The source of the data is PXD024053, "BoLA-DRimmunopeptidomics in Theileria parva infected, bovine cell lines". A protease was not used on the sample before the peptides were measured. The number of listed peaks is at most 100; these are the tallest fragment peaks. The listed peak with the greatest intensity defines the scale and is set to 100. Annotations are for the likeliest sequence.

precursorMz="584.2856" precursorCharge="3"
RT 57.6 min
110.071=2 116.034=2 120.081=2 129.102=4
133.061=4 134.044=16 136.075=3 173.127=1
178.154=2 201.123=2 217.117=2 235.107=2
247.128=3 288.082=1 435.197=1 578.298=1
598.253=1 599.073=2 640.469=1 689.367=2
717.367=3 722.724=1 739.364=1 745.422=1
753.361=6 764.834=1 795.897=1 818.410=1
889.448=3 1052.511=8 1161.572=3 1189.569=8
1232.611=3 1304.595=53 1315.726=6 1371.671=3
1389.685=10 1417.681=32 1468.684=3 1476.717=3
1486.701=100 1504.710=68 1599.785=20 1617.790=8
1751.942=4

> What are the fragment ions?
{"134.044": "y1 +D", "247.128": "y2 +L", "717.367": "b6", "818.410": "b7 +T", "889.448": "b8 +A", "1052.511": "b9 +Y", "1189.569": "b10 +H", "1304.595": "b11 +D", "1417.681": "b12 +I", "1504.710": "b13 +S", "1617.790": "b14 +L", "116.034": "y1-18", "1486.701": "b13-18", "1599.785": "b14-18", "235.107": "a2", "689.367": "a6", "1161.572": "a10", "1389.685": "a12", "1476.717": "a13", "173.127": "internal IS-28", "201.123": "internal IS", "110.071": "imm(H)", "120.081": "imm(F)", "136.075": "imm(Y)"}

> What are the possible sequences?
#1 DFQRGLTAYHDISLD | 99%

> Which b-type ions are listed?
b6, b7, b8, b9, b10, b11, b12, b13 and b14.

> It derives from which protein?
Integral membrane protein 2C (ITM2C, A2VDN0), residues 151 to 165.

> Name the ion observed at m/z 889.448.
The annotation at m/z 889.448 is b8, which stands for the first 8 residues (DFQRGLTA), charge 1+.

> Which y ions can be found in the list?
y1 and y2.